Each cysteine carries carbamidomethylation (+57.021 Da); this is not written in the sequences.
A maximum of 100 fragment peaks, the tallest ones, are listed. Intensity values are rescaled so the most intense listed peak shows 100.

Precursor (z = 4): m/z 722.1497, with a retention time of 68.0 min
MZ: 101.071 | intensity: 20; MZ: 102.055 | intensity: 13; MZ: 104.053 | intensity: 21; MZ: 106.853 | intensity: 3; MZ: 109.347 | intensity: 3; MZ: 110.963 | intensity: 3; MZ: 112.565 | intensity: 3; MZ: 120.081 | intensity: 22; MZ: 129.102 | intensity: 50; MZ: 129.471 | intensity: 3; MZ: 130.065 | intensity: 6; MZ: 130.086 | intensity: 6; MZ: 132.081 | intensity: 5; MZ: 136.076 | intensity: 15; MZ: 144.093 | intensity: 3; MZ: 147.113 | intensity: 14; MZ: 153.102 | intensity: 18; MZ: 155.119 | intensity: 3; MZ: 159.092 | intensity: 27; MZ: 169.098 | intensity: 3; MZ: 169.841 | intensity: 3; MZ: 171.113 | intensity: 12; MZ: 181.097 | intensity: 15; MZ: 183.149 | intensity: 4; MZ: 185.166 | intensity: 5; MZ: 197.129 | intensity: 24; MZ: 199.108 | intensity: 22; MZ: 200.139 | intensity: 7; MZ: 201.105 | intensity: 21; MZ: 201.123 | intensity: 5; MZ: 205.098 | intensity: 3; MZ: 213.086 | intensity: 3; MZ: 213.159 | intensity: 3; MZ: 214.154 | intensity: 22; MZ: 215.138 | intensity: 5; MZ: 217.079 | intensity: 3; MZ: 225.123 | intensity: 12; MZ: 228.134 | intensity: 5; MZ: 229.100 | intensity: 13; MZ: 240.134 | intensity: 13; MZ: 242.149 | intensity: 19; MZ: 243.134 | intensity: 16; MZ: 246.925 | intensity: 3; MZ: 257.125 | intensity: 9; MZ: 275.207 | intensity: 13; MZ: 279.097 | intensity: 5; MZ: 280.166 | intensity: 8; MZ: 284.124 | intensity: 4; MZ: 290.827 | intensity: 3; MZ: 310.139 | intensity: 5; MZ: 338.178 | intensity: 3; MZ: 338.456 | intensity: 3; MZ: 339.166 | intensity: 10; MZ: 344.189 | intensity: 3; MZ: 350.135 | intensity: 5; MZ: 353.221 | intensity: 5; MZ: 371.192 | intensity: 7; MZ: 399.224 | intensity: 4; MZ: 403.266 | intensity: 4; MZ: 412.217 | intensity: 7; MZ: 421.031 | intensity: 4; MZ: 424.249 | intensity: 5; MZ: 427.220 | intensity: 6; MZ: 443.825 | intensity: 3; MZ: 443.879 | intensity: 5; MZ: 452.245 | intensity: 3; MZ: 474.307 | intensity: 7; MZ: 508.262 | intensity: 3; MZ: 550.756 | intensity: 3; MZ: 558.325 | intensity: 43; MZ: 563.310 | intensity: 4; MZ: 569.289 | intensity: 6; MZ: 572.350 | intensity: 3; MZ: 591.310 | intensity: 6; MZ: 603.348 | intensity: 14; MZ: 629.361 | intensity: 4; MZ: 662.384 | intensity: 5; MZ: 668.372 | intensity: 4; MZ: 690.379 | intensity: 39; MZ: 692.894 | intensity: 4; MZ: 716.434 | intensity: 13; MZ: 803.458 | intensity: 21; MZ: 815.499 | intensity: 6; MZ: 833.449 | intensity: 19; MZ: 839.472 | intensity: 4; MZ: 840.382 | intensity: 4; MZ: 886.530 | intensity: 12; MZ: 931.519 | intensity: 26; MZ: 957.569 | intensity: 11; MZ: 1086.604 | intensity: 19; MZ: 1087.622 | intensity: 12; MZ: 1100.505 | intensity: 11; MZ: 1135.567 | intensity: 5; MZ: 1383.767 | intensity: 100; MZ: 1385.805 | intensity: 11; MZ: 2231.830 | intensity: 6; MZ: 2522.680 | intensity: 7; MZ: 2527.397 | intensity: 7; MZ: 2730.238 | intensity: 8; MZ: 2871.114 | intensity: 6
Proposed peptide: KYDALVLQLETPMPTVEAAVIEAQKK, 99%
Modifications: none | Elemental formula: C130H217N31O40S | Calculated mass: 2884.5620 Da | Intensity explained: 46% | Backbone bonds with an ion: 15 of 25 | From protein: Ribokinase (rbsK, A0A0B7GQJ8) | Location: 132-157 | Measured neutral mass: 2884.570 Da
Assigned peaks: 1383.77 y13; 129.10 y1-H2O; 690.38 b6; 931.52 b8; 803.46 b7; 104.05 imm M; 101.07 imm Q; 1086.60 y10; 242.15 internal AAV; 136.08 imm Y; 147.11 y1; 603.35 y5; 102.06 imm E; 716.43 y6; 275.21 y2; 886.53 y8; 957.57 y9; 474.31 y4; 371.19 internal QLE; 130.09 y1-NH3; 591.31 b5; 569.29 internal PTVEAA; 427.22 internal PTVE; 815.50 y7; 350.14 internal YDA; 662.38 a6; 399.22 internal DALV; 403.27 y3

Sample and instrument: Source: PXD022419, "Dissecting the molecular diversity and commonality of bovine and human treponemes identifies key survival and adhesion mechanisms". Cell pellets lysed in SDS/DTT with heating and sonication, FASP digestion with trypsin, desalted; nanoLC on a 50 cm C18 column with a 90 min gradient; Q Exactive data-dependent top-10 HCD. Protein cleavage by trypsin. Recorded on Q Exactive.